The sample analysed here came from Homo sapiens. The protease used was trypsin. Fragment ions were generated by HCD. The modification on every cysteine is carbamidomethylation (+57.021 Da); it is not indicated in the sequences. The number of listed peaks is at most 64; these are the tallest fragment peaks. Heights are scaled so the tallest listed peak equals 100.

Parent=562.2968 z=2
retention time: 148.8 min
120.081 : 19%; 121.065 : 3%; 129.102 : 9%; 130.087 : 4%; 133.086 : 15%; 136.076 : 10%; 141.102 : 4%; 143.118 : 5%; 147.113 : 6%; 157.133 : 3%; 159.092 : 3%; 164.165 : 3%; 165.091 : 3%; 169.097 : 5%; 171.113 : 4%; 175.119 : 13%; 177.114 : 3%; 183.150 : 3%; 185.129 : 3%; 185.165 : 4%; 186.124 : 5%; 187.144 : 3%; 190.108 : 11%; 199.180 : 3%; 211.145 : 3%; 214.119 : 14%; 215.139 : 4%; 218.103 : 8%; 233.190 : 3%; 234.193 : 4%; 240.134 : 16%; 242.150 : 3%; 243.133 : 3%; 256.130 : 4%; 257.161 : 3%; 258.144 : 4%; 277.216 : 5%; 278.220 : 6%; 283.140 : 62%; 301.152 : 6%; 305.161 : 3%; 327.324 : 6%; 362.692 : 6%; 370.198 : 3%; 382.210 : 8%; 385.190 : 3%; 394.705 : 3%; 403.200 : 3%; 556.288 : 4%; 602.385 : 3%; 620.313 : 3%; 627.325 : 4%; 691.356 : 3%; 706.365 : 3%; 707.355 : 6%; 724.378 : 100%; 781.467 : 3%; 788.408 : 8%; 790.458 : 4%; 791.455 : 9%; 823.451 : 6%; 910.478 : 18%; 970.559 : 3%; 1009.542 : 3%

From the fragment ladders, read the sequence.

For precursor m/z 562.2968 and charge 2+: neutral mass 1122.579 Da.

From a start of water plus a proton (19.018), the y ions read from the C-terminal end:
y1 175.119: +156.101 = R
y(n) 556.288: +381.169 = a gap, left open
y(n) 627.325: +71.037 = A
y(n) 724.378: +97.053 = P
y(n) 823.451: +99.073 = V
y(n) 910.478: +87.027 = S
y(n) 1009.542: +99.064 = V
From: last y ion; to: whole peptide (MH+); difference: 114.04 = tentatively N, or G + G

Take a proton (1.007) as the start and read the b series from the N-terminus:
b2 214.119: +213.112 = a gap that may be G + R, or N + V (this step gives no order)
b3 301.152: +87.033 = S

Result: <114.04>VSVPA<381.169>R, incomplete where a mass is shown.

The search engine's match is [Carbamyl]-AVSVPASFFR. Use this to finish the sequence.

114.04 Da is [Carbamyl]-A, whose residues add up to 114.043.
381.169 Da is SFF, whose residues add up to 381.169.
Whole peptide: calculated 1122.582 Da, measured 1122.579.

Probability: 0.99
Interpreted peaks: y1+ +R (175.119); y4+ +SFF (556.288); y5+ +A (627.325); y6+ +P (724.378); y6++ (362.692); y7+ +V (823.451); y8+ +S (910.478); y9+ +V (1009.542); b2+ +[Carbamyl]-AV (214.119); b3+ +S (301.152); y2-NH3+ (305.161); y6-H2O+ (706.365); y6-NH3+ (707.355); b3-H2O+ (283.140); b4-H2O+ (382.210); a2+ (186.124); int(PA-CO) (141.102); int(PA) (169.097); int(PAS) (256.130); int(PASF) (403.200); imm(F) (120.081)